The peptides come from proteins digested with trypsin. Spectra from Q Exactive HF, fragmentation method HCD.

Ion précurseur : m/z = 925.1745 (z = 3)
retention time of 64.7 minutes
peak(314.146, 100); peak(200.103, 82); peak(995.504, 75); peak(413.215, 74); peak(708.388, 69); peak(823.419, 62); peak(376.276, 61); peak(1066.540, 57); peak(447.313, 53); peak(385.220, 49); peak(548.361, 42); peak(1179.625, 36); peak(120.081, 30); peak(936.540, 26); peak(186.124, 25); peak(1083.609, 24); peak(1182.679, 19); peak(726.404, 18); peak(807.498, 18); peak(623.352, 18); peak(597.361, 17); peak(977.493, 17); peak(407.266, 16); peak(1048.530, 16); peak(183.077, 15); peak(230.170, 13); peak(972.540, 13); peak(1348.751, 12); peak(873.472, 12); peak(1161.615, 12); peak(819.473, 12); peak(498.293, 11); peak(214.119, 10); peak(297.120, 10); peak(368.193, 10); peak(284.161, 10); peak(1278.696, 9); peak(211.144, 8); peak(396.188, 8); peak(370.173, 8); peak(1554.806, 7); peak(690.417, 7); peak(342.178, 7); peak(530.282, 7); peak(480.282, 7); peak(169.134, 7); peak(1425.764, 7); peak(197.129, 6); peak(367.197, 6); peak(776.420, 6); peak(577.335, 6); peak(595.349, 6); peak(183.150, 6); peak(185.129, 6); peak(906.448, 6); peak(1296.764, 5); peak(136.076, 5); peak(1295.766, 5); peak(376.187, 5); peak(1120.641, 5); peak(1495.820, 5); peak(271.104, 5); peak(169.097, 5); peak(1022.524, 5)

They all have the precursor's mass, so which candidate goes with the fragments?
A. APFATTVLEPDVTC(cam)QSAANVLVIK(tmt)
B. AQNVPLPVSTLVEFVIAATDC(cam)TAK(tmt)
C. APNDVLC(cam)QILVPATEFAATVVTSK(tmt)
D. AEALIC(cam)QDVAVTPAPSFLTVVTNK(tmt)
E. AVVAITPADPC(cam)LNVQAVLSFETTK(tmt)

Choice B (AQNVPLPVSTLVEFVIAATDC(cam)TAK(tmt)).

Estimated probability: 99%
Fragment ions: 120.081 = imm. F, 169.134 = int VP-CO, 183.077 = b(2)-NH3+, 183.150 = int PL-CO, 185.129 = int IA, 186.124 = int NV-CO, 197.129 = int VP, 200.103 = b(2)+, 211.144 = int PL, 214.119 = int NV, 230.170 = intact tag, 284.161 = int PVS, 297.120 = b(3)-NH3+, 314.146 = b(3)+, 342.178 = int QNV, 376.187 = int VEF, 376.276 = y(1)+, 385.220 = a(4)+, 396.188 = b(4)-NH3+, 407.266 = int VPLP, 413.215 = b(4)+, 447.313 = y(2)+, 498.293 = int PVSTL, 548.361 = y(3)+, 595.349 = int PLPVST, 597.361 = int PVSTLV, 623.352 = b(6)+, 708.388 = y(4)+, 819.473 = b(8)+, 823.419 = y(5)+, 906.448 = y(6)-H2O+, 977.493 = y(7)-H2O+, 995.504 = y(7)+, 1048.530 = y(8)-H2O+, 1066.540 = y(8)+, 1120.641 = b(11)+, 1161.615 = y(9)-H2O+, 1179.625 = y(9)+, 1278.696 = y(10)+, 1348.751 = b(13)+, 1425.764 = y(11)+, 1495.820 = b(14)+, 1554.806 = y(12)+